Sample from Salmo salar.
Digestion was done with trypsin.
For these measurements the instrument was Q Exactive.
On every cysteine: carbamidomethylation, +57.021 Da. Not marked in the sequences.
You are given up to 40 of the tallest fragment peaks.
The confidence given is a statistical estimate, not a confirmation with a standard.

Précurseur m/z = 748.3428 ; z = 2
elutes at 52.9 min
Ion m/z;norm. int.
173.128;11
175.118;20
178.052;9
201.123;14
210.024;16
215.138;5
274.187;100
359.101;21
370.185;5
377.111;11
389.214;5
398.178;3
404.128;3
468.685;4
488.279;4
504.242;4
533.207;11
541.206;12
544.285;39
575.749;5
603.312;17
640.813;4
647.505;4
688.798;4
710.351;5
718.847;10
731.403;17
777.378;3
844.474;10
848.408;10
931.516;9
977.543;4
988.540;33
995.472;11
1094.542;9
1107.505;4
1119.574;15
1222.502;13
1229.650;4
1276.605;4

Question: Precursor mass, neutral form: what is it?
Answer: By the relation M = (m/z − 1.00728) × 2, M is 1494.671 Da.

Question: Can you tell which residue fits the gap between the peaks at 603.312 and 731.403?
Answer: Observed difference: 128.091. Matching residue: lysine (K). Residue mass: 128.095.

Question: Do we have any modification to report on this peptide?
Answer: No, none.

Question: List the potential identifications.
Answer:
1) DTCMGSLKVDDVR (confidence 90%)

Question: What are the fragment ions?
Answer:
173.13 → int SL-28
175.12 → y1
201.12 → int SL
274.19 → y2
359.10 → b3-18
377.11 → b3
389.21 → y3
504.24 → y4
603.31 → y5
731.40 → y6
931.52 → y8
988.54 → y9
1119.57 → y10
1222.50 → b11

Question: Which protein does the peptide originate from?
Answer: LOW QUALITY PROTEIN: complement C3 (LOC106586139, A0A1S3PMF1), residues 550 to 562.

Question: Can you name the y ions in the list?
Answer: y1, y2, y3, y4, y5, y6, y8, y9 and y10.

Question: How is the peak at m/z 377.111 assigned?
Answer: It is b3 at m/z 377.111: the first 3 residues (DTC), charge 1+.